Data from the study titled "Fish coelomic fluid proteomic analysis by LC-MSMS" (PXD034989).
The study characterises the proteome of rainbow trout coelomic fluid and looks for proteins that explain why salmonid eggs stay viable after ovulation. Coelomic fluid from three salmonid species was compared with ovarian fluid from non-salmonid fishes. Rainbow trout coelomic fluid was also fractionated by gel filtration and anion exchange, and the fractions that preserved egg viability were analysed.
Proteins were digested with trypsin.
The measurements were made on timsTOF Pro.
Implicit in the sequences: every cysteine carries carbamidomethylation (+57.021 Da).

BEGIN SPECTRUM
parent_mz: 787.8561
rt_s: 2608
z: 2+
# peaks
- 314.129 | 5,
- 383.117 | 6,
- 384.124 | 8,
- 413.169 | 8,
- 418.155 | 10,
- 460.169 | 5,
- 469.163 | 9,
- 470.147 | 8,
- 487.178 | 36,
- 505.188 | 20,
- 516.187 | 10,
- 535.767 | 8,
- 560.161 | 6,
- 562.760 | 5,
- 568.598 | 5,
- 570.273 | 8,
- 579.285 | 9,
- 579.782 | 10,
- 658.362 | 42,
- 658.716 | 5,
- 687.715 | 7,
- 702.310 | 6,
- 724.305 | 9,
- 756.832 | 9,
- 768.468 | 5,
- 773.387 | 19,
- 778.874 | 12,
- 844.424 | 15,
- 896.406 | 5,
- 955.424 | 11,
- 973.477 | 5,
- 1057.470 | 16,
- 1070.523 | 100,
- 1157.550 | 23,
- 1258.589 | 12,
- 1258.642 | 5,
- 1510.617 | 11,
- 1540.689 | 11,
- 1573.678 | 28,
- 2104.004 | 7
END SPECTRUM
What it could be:
- NSDTSPEADPWISR, 99%
Mods: none
Chemical formula: C66H99N19O26
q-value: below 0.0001
Precursor neutral mass: 1573.698 Da
Fragment assignments:
ion	m/z
y9	1070.52
y5	658.36
b5-18	487.18
y10	1157.55
b5	505.19
y6	773.39
y7	844.42
y11	1258.59
b4	418.16
y10^2 iso1	579.78
y10^2	579.29
y9^2	535.77
y10-18^2	570.27
y8	973.48